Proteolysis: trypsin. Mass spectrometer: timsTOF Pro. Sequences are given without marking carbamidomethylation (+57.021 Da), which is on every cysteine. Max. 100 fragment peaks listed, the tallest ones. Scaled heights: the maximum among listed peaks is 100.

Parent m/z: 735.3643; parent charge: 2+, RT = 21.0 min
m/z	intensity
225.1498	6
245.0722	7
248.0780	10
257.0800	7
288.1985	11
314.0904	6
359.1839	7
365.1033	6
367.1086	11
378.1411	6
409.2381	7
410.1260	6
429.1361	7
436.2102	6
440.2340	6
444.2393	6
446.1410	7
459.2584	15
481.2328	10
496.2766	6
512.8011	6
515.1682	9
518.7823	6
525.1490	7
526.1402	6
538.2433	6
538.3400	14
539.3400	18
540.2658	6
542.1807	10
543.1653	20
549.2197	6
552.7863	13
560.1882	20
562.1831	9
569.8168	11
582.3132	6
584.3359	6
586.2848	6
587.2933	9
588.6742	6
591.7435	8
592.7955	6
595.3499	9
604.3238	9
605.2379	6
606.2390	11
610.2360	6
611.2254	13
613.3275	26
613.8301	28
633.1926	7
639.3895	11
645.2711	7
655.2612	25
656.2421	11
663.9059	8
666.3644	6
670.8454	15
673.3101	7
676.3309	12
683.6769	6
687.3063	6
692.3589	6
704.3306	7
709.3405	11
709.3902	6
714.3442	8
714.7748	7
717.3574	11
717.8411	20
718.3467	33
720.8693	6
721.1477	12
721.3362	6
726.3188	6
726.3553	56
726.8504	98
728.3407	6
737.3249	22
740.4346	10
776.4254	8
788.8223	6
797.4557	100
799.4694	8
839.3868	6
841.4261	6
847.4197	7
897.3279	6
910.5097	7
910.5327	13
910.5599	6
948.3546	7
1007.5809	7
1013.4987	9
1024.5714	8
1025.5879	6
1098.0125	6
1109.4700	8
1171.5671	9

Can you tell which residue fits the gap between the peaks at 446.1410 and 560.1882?
Peak-to-peak difference 114.0472; matches asparagine (N), residue mass 114.0429.

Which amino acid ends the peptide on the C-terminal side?
Arginine (R).

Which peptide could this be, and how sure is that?
* EDSNNLGTTHLLR [0.99]

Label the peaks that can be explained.
b2	245.07
y2	288.20
b3-H2O	314.09
b4	446.14
y9²⁺	512.80
y4	538.34
b5-H2O	542.18
b5-NH3	543.17
b5	560.19
y10²⁺	569.82
y11-H2O²⁺	604.32
y11²⁺	613.33
y11²⁺ isotope	613.83
y5	639.39
b6-H2O	655.26
b6-NH3	656.24
y12²⁺	670.85
precursor-H2O²⁺	726.36
precursor-NH3²⁺	726.85
y6	740.43
y7	797.46
y8	910.53
y9	1024.57

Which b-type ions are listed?
b2, b4 and b5.